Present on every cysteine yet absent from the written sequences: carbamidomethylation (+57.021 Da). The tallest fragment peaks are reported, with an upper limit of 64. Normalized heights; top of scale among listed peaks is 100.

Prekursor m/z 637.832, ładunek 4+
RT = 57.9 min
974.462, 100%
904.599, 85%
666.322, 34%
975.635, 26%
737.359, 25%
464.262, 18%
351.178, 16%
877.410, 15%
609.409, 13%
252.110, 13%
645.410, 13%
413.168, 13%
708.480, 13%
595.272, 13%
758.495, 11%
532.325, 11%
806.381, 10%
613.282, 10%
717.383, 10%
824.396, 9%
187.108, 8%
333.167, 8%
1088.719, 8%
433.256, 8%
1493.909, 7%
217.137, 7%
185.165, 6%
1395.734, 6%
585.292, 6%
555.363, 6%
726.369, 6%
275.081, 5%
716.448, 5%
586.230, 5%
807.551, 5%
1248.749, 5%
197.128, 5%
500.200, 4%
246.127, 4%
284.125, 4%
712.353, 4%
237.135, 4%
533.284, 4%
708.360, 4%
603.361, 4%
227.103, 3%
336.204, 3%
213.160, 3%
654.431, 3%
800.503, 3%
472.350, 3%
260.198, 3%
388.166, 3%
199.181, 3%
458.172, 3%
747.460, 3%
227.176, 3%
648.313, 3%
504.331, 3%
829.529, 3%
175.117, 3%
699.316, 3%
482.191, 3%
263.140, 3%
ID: HNVISN[+0.9840]ASCTTNCLAPVVHVILK - confident, 99%
PTMs: deamidation on N6 | Calculated mass: 2547.2938 Da | Intensity explained: 56% | Cleavages seen: 15 of 22 | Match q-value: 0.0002 | Neutral mass: 2547.299 Da | Order not shown by the fragments: H1-N2, S5-N6, C9-N12, V20-I21, L22-K23
Matched peaks:
- y8, 904.599
- b6, 666.322
- y9, 975.635
- b7, 737.359
- b4, 464.262
- b3, 351.178
- y5, 609.409
- b2, 252.110
- PVVHVI internal, 645.410
- y6, 708.480
- PVVHV internal, 532.325
- b8-H2O, 806.381
- b8, 824.396
- b3-H2O, 333.167
- y10, 1088.719
- PVVH internal, 433.256
- VI-CO internal, 185.165
- NC internal, 275.081
- y7, 807.551
- y11, 1248.749
- PV internal, 197.128
- VH internal, 237.135
- b5-H2O, 533.284
- VVH internal, 336.204
- VI internal, 213.160
- y4, 472.350
- y2, 260.198
- NCL internal, 388.166
- IL-CO internal, 199.181
- IL internal, 227.176
- b6-H2O, 648.313

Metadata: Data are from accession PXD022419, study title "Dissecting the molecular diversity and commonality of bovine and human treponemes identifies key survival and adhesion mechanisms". Conditions of this sample: organism: Treponema phagedenis; material: cell pellet. The proteins had been digested by trypsin. The peptides were measured on Q Exactive.